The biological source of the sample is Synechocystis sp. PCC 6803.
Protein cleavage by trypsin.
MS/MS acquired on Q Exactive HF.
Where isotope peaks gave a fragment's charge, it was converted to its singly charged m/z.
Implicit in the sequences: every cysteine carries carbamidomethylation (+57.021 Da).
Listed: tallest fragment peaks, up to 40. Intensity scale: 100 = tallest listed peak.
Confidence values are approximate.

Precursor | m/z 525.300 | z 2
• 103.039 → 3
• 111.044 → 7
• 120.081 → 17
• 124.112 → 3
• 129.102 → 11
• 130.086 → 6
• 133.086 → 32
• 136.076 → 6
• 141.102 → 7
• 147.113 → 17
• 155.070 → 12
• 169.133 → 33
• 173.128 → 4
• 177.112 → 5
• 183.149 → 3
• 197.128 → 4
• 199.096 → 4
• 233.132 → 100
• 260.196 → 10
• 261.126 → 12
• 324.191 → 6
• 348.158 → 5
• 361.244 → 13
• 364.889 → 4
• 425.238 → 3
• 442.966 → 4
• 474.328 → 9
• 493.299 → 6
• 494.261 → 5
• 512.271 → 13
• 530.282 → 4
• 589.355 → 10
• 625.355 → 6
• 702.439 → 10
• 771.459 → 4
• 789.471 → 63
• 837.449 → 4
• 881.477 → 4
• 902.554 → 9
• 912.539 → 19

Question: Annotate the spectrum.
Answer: [(147.113, "y1"), (260.196, "y2"), (361.244, "y3"), (474.328, "y4"), (589.355, "y5"), (702.439, "y6"), (789.471, "y7"), (902.554, "y8"), (261.126, "b2"), (348.158, "b3"), (129.102, "y1-H2O"), (130.086, "y1-NH3"), (771.459, "y7-H2O"), (197.128, "b2-CH4SO"), (512.271, "b5-CH4SO"), (625.355, "b6-CH4SO"), (233.132, "a2"), (493.299, "parent-CH4SO++")]

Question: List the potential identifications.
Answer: M(ox)ISIDLTLK
Confidence: 99%

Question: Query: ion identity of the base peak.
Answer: The peak at m/z 233.132 is a2: the first 2 residues (MI), charge 1+, minus CO.

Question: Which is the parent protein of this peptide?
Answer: UPF0367 protein ssl1972 (ssl1972, P72925), residues 1 to 9.

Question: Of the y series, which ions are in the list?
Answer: y1, y2, y3, y4, y5, y6, y7 and y8.

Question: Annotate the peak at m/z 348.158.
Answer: Ion b3 is the peak at m/z 348.158: the first 3 residues (MIS), charge 1+.